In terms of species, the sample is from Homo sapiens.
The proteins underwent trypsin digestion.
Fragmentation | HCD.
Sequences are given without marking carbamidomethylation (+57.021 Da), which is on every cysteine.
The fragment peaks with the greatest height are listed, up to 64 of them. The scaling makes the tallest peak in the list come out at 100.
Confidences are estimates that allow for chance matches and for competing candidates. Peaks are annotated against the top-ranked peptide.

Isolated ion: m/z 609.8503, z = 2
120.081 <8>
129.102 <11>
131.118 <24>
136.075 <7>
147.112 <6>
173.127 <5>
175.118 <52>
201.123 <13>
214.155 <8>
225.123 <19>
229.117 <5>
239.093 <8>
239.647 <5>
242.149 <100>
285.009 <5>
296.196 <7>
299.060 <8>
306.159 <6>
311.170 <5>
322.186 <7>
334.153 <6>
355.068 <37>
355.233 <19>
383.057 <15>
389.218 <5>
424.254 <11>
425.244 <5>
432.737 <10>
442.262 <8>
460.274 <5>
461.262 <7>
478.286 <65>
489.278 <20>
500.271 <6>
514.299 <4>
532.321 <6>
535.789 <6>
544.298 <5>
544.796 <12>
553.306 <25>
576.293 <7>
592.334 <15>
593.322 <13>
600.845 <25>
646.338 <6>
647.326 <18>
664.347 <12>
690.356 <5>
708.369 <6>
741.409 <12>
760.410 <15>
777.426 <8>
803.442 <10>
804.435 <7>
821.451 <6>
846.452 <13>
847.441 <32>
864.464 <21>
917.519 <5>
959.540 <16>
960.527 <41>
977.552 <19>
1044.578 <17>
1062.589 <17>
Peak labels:
immonium F 120.081
internal-LS-CO 173.127
y1 175.118
internal-LS 201.123
a2 214.155
b2-NH3 225.123
b2 242.149
b3 355.233
y6 2+ 389.218
b4-H2O 424.254
b4-NH3 425.244
y7 2+ 432.737
b4 442.262
y3-H2O 460.274
y3-NH3 461.262
y3 478.286
y8 2+ 489.278
y9-H2O 2+ 544.298
y9-NH3 2+ 544.796
y9 2+ 553.306
y4-NH3 576.293
precursor-H2O 2+ 600.845
y5-H2O 646.338
y5-NH3 647.326
y5 664.347
b7 741.409
y6-NH3 760.410
y6 777.426
y7-H2O 846.452
y7-NH3 847.441
y7 864.464
y8-H2O 959.540
y8-NH3 960.527
y8 977.552
b9 1044.578
Top hit: LQLSLADFRR
Match confidence: high
Modifications: none; Molecular formula: C54H91N17O15; Matched intensity: 71%; Protein match: Pescadillo homolog (PES1, O00541); Location: 27-36; Organism: Homo sapiens; Neutral mass: 1217.686 Da